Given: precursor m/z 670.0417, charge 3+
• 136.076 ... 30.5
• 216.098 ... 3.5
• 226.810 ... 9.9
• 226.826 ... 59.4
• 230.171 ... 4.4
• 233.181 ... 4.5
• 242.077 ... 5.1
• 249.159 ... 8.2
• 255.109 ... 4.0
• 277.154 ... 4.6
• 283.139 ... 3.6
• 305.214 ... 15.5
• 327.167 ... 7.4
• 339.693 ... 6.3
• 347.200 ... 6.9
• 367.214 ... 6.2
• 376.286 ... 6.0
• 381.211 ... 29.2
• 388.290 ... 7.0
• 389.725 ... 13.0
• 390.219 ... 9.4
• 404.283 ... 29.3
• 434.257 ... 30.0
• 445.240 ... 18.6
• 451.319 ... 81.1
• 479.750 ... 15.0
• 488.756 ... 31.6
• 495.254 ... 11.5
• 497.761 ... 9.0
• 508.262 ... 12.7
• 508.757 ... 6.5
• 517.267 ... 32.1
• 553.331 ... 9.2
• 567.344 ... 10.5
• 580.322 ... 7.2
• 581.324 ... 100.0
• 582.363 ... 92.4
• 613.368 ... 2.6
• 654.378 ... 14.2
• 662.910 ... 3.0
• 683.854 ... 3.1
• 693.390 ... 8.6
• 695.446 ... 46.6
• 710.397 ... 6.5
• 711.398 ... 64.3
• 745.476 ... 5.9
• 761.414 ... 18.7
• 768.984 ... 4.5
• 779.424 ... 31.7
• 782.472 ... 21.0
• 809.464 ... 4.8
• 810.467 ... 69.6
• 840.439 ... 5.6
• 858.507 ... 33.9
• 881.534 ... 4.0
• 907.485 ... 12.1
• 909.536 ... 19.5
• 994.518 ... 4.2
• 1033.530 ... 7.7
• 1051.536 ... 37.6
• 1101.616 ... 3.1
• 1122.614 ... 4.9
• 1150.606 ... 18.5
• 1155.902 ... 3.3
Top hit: [TMTpro]-EFPTQSGVYLMK[TMTpro] (65%); or [TMTpro]-EFPTQSGVYIMK[TMTpro] (35%)
Leucine and isoleucine cannot be told apart here.
Peak assignments, taking the likeliest candidate:
ion	m/z
imm(Y)	136.076
internal QS	216.098
internal YL-CO	249.159
internal YL	277.154
intact tag	305.214
internal PTQ	327.167
b1	434.257
y1	451.319
a2	553.331
b2	581.324
y2	582.363
y3	695.446
b4-H2O	761.414
b4	779.424
y4	858.507
b5	907.485
b6	994.518
b7-H2O	1033.530
b7	1051.536
a8	1122.614
b8	1150.606

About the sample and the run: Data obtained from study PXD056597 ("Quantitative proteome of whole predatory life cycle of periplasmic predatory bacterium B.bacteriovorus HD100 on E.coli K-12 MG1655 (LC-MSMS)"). In terms of species, the sample is from Bdellovibrio bacteriovorus HD100. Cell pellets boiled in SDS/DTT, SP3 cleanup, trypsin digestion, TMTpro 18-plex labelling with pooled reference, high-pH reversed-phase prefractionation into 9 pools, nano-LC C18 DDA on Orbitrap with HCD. Experimental condition: strain: HD100 and K-12 MG1655; material: cell pellet; genotype: wild type; medium: Ca/HEPES buffer. Digestion of the proteins employed trypsin. Spectra from Orbitrap Fusion Lumos.